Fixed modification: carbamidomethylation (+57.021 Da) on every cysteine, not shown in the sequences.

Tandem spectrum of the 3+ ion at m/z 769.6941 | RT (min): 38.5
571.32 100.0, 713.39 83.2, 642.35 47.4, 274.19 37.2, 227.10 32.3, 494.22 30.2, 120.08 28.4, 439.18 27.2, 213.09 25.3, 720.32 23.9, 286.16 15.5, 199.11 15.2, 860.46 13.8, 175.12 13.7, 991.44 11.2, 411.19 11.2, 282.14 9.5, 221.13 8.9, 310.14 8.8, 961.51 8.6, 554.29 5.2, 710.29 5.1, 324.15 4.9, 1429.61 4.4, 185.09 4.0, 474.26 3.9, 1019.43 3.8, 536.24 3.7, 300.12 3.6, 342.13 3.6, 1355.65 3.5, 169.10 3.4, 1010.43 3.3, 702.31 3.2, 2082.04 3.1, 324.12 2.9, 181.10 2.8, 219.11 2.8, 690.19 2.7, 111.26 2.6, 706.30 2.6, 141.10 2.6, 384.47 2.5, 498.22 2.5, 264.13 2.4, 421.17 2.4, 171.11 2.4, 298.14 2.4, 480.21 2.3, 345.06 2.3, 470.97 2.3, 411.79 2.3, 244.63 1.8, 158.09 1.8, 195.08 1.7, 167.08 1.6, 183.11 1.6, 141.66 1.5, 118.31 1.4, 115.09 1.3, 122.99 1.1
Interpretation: PDPEPPSPDSPTETFAAPAEVR (99%)
Mods: none
Calculated mass: 2306.0703 Da
Protein match: Spindlin interactor and repressor of chromatin-binding protein (SPINDOC, Q9BUA3)
Species: Homo sapiens
Observed mass: 2306.060 Da
Order not shown by the fragments: P1-D2, P6-S7, P8-S10, P11-E13, A19-E20
Fragment ions: 120.08 [F immonium]; 141.10 [AP-CO internal]; 158.09 [y(1)-NH3]; 169.10 [AP internal]; 171.11 [PT-CO internal]; 175.12 [y(1)]; 181.10 [PT-H2O internal]; 185.09 [a(2)]; 195.08 [b(2)-H2O]; 199.11 [PT internal]; 213.09 [b(2)]; 219.11 [FA internal]; 227.10 [PE internal]; 274.19 [y(2)]; 282.14 [a(3)]; 286.16 [y(5)++]; 298.14 [PAE internal]; 300.12 [SPD internal]; 310.14 [b(3)]; 324.15 [PEP internal]; 411.19 [a(4)]; 421.17 [b(4)-H2O]; 439.18 [b(4)]; 474.26 [y(4)]; 494.22 [PPSPD internal]; 536.24 [b(5)]; 554.29 [y(5)-NH3]; 571.32 [y(5)]; 642.35 [y(6)]; 702.31 [b(7)-H2O]; 713.39 [y(7)]; 720.32 [b(7)]; 860.46 [y(8)]; 961.51 [y(9)]; 991.44 [a(10)]; 1019.43 [b(10)]; 1429.61 [b(14)-H2O]

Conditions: The sample material stems from Homo sapiens. Fragmentation | HCD.